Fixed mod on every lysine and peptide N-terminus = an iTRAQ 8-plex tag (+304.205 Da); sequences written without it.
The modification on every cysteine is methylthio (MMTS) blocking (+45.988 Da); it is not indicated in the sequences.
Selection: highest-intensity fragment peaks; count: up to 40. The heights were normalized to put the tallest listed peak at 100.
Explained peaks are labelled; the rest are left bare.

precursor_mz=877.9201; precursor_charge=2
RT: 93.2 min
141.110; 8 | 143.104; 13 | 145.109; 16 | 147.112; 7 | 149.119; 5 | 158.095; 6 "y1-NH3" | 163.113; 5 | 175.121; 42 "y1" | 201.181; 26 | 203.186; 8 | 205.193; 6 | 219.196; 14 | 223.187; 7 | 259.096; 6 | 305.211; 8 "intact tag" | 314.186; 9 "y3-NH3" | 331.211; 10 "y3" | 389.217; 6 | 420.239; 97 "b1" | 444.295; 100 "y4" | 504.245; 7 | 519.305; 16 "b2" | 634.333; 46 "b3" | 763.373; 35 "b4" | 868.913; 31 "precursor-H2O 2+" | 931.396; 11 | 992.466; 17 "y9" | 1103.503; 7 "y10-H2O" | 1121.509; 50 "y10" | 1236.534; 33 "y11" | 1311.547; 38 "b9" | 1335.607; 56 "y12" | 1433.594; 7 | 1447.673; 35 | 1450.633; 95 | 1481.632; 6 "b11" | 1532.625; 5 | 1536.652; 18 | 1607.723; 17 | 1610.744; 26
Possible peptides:
1) DVDEINGCDIGVR	firm
Chemical formula: C64[13C]7H119N20[15N]O26S2; Precursor mass error: -1.4 ppm; Measured neutral mass: 1753.826 Da; Order not fixed by the main ion series: I5-D9

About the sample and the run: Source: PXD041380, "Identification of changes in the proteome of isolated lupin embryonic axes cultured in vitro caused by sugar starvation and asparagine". The study covers Lupinus albus and Lupinus mutabilis. Recorded for this sample: material: embryonic axes; time: 96 h in vitro culture; medium: Heller medium. Digestion: trypsin. Instrument for these spectra: Q Exactive.